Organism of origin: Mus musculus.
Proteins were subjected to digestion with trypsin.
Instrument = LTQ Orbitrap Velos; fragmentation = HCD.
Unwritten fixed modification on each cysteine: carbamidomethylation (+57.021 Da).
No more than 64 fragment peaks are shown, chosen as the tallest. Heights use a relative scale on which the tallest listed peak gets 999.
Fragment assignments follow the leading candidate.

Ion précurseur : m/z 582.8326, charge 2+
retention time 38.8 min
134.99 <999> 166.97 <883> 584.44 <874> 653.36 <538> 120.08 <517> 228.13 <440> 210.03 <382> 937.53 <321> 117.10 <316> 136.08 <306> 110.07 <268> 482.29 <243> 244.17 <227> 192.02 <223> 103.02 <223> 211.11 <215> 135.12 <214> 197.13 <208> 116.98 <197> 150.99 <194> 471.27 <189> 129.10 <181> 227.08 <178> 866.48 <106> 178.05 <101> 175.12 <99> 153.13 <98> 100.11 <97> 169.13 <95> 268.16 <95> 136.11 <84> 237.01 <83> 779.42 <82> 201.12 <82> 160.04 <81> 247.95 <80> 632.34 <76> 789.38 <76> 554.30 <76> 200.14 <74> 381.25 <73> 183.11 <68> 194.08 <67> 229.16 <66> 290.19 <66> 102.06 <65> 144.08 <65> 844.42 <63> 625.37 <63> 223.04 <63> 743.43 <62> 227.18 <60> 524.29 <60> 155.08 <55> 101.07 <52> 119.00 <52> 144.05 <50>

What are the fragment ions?
m/z 101.07: imm. Q
m/z 135.12: y1-H2O+
m/z 136.11: y1-NH3+
m/z 153.13: y1+
m/z 200.14: a2+
m/z 211.11: b2-NH3+
m/z 228.13: b2+
m/z 268.16: y2+
m/z 381.25: y3+
m/z 482.29: y4+
m/z 524.29: y10-H2O++
m/z 866.48: y8+
m/z 937.53: y9+

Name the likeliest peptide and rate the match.
VQAGDVITIDK(+6.02) (near certain, 99%)

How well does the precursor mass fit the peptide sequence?
Theory gives m/z 582.8319; the error is then +1.1 ppm.

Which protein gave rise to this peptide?
RuvB-like 2 (Ruvbl2, Q9WTM5), residues 187 to 197.

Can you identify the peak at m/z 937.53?
At m/z 937.53 the ion is y9+, which denotes the last 9 residues (AGDVITIDK), charge 1+.